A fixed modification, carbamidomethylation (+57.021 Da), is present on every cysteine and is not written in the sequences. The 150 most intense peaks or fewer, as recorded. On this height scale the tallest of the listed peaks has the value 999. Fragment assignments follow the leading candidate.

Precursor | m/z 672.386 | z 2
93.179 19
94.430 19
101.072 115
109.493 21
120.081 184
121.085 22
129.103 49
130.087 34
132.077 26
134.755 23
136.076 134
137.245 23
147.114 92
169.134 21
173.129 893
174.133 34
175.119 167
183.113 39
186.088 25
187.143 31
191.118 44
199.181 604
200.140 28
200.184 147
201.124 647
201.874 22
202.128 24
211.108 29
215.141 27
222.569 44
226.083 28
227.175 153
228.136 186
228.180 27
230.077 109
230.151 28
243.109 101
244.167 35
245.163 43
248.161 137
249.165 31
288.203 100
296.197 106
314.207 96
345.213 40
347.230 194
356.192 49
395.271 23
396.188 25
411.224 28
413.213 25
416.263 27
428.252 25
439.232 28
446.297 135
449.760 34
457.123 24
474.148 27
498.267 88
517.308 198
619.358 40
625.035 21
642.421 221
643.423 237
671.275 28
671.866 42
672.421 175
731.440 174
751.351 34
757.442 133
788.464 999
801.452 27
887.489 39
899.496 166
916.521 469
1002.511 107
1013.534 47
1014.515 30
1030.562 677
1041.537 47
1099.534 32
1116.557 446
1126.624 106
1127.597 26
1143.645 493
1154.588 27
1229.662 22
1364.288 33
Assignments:
y1	175.119
y2	288.203
y3	416.263
y4	517.308
y6	731.440
y7	788.464
y8	916.521
y9	1030.562
y10	1143.645
b2	201.124
b3	314.207
b4	428.252
y8-NH3	899.496
y8-H2O^2	449.760
y9-NH3	1013.534
y10-NH3	1126.624
b2-H2O	183.113
b3-H2O	296.197
b4-NH3	411.224
a2	173.129
internal-QG	186.088
internal-LT-CO	187.143
internal-LN-CO	200.140
internal-LT	215.141
internal-LN	228.136
internal-NQ	243.109
internal-LNQ	356.192
internal-LNQG	413.213
imm(Q)	101.072
a2 M+1	174.133
b2 M+1	202.128
Match: TVLNQGLTTQLR
P(correct): 0.99
Chemical formula: C57H102N18O19 | Theoretical neutral mass: 1342.7569 Da | Share of listed intensity explained: 58% | Bond coverage: 9 of 11 | Observed mass: 1342.757 Da | Order not shown by the fragments: T1-V2, L7-T8

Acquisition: The biological source of the sample is Sordaria macrospora. Conditions of this sample: material: mycelium; medium: biomalt maize medium (BMM), liquid; time: 3 days growth; extract: anti-TagRFP-T pulldown, in-gel tryptic digest. Proteolysis: trypsin. Which instrument? Q Exactive HF. Fragment m/z values are singly charged equivalents where a charge could be assigned, and as recorded otherwise.